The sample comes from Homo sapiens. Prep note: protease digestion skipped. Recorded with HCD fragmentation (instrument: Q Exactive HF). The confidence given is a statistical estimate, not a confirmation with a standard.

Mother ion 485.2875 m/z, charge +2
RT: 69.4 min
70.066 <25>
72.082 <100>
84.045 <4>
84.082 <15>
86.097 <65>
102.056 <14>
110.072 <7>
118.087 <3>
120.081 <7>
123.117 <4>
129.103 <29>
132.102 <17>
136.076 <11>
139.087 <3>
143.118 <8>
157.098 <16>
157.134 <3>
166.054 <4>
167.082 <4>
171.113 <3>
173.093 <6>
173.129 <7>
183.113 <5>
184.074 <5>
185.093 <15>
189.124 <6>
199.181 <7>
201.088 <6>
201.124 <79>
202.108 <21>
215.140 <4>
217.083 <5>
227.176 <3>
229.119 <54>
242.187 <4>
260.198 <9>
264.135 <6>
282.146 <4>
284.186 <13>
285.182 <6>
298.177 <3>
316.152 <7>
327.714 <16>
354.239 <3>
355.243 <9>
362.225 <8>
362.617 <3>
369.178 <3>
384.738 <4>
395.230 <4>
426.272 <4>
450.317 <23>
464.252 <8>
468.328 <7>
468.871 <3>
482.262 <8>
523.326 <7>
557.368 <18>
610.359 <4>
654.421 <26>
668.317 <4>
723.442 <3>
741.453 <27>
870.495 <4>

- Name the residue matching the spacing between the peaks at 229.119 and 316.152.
  Observed 87.033, residue mass 87.032, matched to serine (S).

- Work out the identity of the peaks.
  72.08 -> immonium V; 201.12 -> a2; 86.10 -> immonium L/I; 229.12 -> b2; 741.45 -> y7; 654.42 -> y6; 70.07 -> immonium P; 557.37 -> y5; 132.10 -> y1; 327.71 -> y6++; 157.10 -> internal SP-CO; 84.08 -> immonium K-NH3; 185.09 -> internal SP; 102.06 -> immonium E; 260.20 -> y2; 362.23 -> y7-H2O++; 316.15 -> b3; 523.33 -> internal PPSLK; 264.14 -> internal SPP-H2O; 217.08 -> internal ES; 426.27 -> internal PSLK; 167.08 -> internal SP-H2O; 84.05 -> immonium E-H2O; 870.50 -> y8; 282.15 -> internal SPP; 395.23 -> internal PPSL; 242.19 -> y2-H2O; 298.18 -> internal PSL; 369.18 -> internal SPPS; 723.44 -> y7-H2O

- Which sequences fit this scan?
  #1 VESPPSLKL - very strong